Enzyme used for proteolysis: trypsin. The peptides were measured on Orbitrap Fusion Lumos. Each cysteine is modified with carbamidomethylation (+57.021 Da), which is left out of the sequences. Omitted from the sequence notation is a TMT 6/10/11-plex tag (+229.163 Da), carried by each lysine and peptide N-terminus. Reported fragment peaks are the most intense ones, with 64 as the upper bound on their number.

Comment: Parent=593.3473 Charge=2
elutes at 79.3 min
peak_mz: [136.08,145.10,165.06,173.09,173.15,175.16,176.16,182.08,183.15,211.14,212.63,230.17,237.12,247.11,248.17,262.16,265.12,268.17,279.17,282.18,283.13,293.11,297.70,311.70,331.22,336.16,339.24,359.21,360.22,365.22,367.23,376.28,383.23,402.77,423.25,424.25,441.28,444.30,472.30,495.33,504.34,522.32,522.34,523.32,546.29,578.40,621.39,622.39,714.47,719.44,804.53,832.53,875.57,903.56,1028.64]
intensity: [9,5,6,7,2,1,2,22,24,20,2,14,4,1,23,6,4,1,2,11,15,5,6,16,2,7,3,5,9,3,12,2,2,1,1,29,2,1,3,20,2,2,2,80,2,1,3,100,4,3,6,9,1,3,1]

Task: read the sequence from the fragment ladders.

Precursor at m/z 593.3473 and 2+, hence neutral mass 1184.680 Da.

b series, N-terminal end first, starting from the mass of a proton (1.007):
b1 367.23: +366.22 = H with the terminal +229.16
b2 424.25: +57.02 = G
b3 523.32: +99.07 = V
b4 622.39: +99.07 = V
b5 719.44: +97.05 = P
b6 832.53: +113.09 = L/I
b7 903.56: +71.03 = A
From the final b ion to the whole peptide (MH+ minus water): 264.12 = possibly T + Y

That gives HGVVPLA(264.12 Da); these steps do not settle the rest. Each L may be isoleucine.

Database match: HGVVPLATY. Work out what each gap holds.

264.12 = TY (calculated 264.111)
Peptide mass: 1184.676 Da (calculated).

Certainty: firm
Explained peaks:
y1: 182.08
y2: 283.13
b1: 367.23
b2: 424.25
b3: 523.32
b4: 622.39
b4++: 311.70
b5: 719.44
b5++: 360.22
b6: 832.53
b7: 903.56
y2-H2O: 265.12
y3-H2O: 336.16
y5-H2O: 546.29
a1: 339.24
a3: 495.33
a6: 804.53
a7: 875.57
internal AT-CO: 145.10
internal AT: 173.09
internal PL-CO: 183.15
internal PL: 211.14
internal PLA: 282.18
internal PLAT: 383.23
imm Y: 136.08
intact tag: 230.17